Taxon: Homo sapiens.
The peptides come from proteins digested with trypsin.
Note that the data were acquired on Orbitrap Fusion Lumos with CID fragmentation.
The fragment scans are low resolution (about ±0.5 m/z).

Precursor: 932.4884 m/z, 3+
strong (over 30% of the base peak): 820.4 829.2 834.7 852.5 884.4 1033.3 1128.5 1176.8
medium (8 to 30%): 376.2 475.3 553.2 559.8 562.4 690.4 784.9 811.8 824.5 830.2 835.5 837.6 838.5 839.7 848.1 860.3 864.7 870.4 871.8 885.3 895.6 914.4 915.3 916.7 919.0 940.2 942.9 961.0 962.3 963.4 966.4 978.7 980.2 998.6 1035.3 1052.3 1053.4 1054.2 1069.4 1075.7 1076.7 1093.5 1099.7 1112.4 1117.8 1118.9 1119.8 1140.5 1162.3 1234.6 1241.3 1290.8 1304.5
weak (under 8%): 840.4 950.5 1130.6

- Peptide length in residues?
  21 residues.

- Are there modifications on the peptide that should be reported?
  Yes - a TMT 6/10/11-plex tag on K9 and a TMT 6/10/11-plex tag on K21.

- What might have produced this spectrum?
  SQVEPADYK[TMT6plex]ADEDPALFQSVK[TMT6plex] (confidence 99%)

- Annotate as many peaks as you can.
  1176.8 y17++, 1128.5 y16++, 1118.9 y8, 837.6 y5, 980.2 b16++, 562.4 y3, 1053.4 b17++, 839.7 b13++, 690.4 y4, 1290.8 y19++, 1241.3 y18++, 1035.3 y14++, 1117.8 b18++, 376.2 y1, 838.5 y5 iso1, 475.3 y2, 950.5 y6

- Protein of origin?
  Phosphatidylinositol transfer protein beta isoform (PITPNB, P48739), residues 147 to 167.

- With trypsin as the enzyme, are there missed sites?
  Yes, 1: after K9.

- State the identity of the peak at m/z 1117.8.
  m/z 1117.8 is assigned as b18++, that is, the first 18 residues (SQVEPADYKADEDPALFQ), charge 2+.